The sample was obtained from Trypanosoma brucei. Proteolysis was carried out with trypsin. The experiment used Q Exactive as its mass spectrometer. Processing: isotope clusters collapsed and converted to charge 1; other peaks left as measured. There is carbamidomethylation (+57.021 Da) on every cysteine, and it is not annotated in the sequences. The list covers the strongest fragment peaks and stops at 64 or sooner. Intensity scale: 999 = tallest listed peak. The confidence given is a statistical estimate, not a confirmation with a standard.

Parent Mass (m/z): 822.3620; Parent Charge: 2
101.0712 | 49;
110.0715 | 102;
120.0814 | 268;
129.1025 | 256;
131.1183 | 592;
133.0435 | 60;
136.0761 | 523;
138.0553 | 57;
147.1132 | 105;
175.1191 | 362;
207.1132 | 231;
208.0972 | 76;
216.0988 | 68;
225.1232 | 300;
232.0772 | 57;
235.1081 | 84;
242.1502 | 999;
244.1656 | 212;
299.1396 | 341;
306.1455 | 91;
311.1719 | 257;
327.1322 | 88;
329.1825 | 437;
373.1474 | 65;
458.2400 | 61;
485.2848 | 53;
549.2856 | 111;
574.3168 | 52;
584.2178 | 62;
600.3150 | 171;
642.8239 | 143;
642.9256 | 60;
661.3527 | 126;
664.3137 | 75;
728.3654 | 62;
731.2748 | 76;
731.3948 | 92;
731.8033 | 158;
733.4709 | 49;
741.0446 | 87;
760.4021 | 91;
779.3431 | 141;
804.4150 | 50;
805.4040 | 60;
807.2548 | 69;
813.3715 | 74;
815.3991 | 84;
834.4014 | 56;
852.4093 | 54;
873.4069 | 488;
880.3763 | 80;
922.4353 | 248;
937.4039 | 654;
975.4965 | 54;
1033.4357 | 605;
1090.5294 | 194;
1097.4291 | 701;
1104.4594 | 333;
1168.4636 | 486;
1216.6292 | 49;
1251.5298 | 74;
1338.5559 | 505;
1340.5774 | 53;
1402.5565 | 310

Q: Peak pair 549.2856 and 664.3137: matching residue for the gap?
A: The difference is 115.0281, which corresponds to aspartate (D), residue mass 115.0269.

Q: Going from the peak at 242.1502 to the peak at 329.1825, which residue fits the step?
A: It works out to 87.0323, which fits serine (S) (residue mass 87.0320).

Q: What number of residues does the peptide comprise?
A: It contains 14 residues.

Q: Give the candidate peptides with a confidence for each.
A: LQSFACGTDDM(+15.99)QVR - very strong

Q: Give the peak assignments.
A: 101.0712 -> imm. Q, 120.0814 -> imm. F, 133.0435 -> imm. C(cam), 175.1191 -> y(1), 207.1132 -> internal SF-CO, 216.0988 -> internal QS, 225.1232 -> b(2)-NH3, 232.0772 -> internal AC, 235.1081 -> internal SF, 242.1502 -> b(2), 306.1455 -> internal SFA, 311.1719 -> b(3)-H2O, 329.1825 -> b(3), 458.2400 -> b(4)-H2O, 485.2848 -> y(4)-CH4SO, 549.2856 -> y(4), 600.3150 -> y(5)-CH4SO, 664.3137 -> y(5), 779.3431 -> y(6), 813.3715 -> p-H2O^2, 873.4069 -> y(8)-CH4SO, 880.3763 -> y(7), 937.4039 -> y(8), 1033.4357 -> y(9)-CH4SO, 1097.4291 -> y(9), 1168.4636 -> y(10), 1402.5565 -> y(12)

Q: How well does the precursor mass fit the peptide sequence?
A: Calculation gives m/z 822.3612, hence an error of +0.9 ppm.

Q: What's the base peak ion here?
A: m/z 242.1502 is b(2): the first 2 residues (LQ), charge 1+.

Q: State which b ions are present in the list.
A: b2 and b3.